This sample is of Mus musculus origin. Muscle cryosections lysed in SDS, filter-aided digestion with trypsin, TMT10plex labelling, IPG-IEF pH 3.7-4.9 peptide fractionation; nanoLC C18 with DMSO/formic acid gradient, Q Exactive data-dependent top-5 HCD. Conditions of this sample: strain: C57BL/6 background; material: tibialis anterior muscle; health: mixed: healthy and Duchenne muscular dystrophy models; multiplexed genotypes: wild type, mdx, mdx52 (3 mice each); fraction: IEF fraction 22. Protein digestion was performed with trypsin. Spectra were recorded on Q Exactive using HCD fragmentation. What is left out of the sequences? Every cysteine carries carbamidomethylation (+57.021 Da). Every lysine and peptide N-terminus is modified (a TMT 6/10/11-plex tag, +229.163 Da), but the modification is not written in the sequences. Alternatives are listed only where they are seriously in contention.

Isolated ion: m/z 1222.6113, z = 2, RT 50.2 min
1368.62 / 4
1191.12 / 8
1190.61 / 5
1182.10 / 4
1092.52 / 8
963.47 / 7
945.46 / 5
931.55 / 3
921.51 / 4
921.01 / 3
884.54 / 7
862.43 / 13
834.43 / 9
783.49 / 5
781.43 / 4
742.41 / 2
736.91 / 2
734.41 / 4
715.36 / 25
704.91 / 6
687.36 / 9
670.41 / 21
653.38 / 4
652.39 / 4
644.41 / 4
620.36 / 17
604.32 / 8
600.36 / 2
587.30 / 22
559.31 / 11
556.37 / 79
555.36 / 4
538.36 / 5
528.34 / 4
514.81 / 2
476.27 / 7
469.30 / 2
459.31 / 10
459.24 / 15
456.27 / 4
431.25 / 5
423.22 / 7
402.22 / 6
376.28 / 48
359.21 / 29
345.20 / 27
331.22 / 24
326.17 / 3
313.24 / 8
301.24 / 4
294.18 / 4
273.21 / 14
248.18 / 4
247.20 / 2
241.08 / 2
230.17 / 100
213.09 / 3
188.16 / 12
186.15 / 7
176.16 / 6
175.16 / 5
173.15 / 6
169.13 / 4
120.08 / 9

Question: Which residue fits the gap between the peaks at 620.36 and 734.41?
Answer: Between the peaks lies a gap of 114.05, matching asparagine (N), for which the residue mass is 114.04.

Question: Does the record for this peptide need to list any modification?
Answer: Yes, the following: oxidation on M16.

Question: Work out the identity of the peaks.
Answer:
m/z 376.28: y1
m/z 620.36: y3
m/z 734.41: y4
m/z 345.20: b1
m/z 402.22: b2
m/z 459.24: b3
m/z 587.30: b4
m/z 715.36: b5
m/z 862.43: b6
m/z 963.47: b7
m/z 1092.52: b8
m/z 1368.62: b10
m/z 459.31: y2-CH4SO
m/z 556.37: y3-CH4SO
m/z 670.41: y4-CH4SO
m/z 783.49: y5-CH4SO
m/z 884.54: y6-CH4SO
m/z 945.46: b7-H2O
m/z 431.25: a3
m/z 559.31: a4
m/z 687.36: a5
m/z 834.43: a6
m/z 1190.61: precursor-CH4SO 2+
m/z 120.08: imm(F)
m/z 230.17: cleaved tag
m/z 1191.12: precursor-CH4SO 2+ M+1

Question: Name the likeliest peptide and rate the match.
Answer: DGGQQFTEEFQTLNPM[+15.9949]K
Est. probability: 99%

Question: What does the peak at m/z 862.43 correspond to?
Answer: The peak at m/z 862.43 belongs to b6, i.e. the first 6 residues (DGGQQF), charge 1+.